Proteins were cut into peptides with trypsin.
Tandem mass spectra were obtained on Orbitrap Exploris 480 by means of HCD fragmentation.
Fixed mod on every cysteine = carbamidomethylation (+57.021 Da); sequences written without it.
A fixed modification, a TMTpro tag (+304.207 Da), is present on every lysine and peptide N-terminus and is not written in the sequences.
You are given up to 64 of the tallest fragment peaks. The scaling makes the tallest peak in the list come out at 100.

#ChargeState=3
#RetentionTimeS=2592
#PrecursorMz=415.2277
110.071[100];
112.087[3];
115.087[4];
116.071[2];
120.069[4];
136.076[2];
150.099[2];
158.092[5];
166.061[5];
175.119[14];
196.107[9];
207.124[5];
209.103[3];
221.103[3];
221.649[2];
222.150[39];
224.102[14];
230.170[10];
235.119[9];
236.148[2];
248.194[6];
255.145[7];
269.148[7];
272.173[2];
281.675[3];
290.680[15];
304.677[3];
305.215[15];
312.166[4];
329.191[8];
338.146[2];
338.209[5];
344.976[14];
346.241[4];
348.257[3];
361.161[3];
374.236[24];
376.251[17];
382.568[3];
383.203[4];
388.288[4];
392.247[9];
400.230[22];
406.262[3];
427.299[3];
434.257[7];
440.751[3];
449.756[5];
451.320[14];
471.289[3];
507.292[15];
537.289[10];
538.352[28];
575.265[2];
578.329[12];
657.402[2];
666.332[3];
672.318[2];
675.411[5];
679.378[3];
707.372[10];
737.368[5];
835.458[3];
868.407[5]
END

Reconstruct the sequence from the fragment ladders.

The precursor, m/z 415.2277 with charge state 3+, has neutral mass 1242.661 Da.

For the y series, read from the C-terminus and start from water plus a proton (19.018):
y1 175.119: +156.101 = R
y2 272.173: +97.054 = P
y3 329.191: +57.018 = G
y4 400.230: +71.039 = A
y5 537.289: +137.059 = H
y6 666.332: +129.043 = E
y7 737.368: +71.036 = A
y8 868.407: +131.039 = M
What remains between the final y ion and the whole peptide (MH+)? 375.26 = A with the terminal +304.21

b series, read from the N-terminus, beginning at a proton (1.007):
b1 376.251: +375.244 = A with the terminal +304.21
b2 507.292: +131.041 = M
b3 578.329: +71.037 = A
b4 707.372: +129.043 = E

Peptide matched to the spectrum: AMAEHAGPR, computed mass 1242.646 Da.

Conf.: 0.90
Peak assignments: 110.07 imm(H), 400.23 y4, 376.25 b1, 507.29 b2, 305.22 tag ion, 175.12 y1, 578.33 b3, 537.29 y5, 707.37 b4, 329.19 y3, 255.15 y2-NH3, 269.15 y5 2+, 158.09 y1-NH3, 737.37 y7, 868.41 y8, 312.17 y3-NH3, 383.20 y4-NH3, 209.10 internal-HA, 679.38 a4, 666.33 y6, 112.09 imm(R-NH3), 348.26 a1, 272.17 y2, 338.15 internal-AEH